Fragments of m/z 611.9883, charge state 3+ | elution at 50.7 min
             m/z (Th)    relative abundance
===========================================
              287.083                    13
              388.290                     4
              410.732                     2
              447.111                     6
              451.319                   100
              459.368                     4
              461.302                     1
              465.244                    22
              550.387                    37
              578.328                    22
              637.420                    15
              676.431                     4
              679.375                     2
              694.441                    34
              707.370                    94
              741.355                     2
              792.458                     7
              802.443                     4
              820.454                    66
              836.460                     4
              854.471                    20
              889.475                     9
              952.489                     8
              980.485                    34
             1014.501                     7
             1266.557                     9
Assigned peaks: 451.32: y1; 550.39: y2; 637.42: y3; 694.44: y4; 854.47: y5; 1014.50: y6; 465.24: b1; 578.33: b2; 707.37: b3; 820.45: b4; 980.49: b5; 676.43: y4-H2O; 836.46: y5-H2O; 802.44: b4-H2O; 1266.56: b8-H2O; 679.38: a3; 792.46: a4; 952.49: a5
Top candidate: [TMTpro]-C[Carbamidomethyl]IELC[Carbamidomethyl]C[Carbamidomethyl]GSVK[TMTpro]
ID confidence: confident, 99%
Mods: a TMTpro tag on the N-terminus, carbamidomethylation on C1, carbamidomethylation on C5, carbamidomethylation on C6 and a TMTpro tag on K10 | Elemental formula: C64[13C]14H134N16[15N]4O23S3 | Intensity explained: 92% | Source protein: Sodium/potassium-transporting ATPase subunit alpha-1 (ATP1A1, P05023) | Location: 459-468

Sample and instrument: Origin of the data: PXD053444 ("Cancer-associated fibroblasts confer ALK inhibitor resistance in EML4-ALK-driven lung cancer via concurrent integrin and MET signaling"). The sample material stems from Homo sapiens. The protein sample was treated with trypsin for digestion. Instrument | Q Exactive.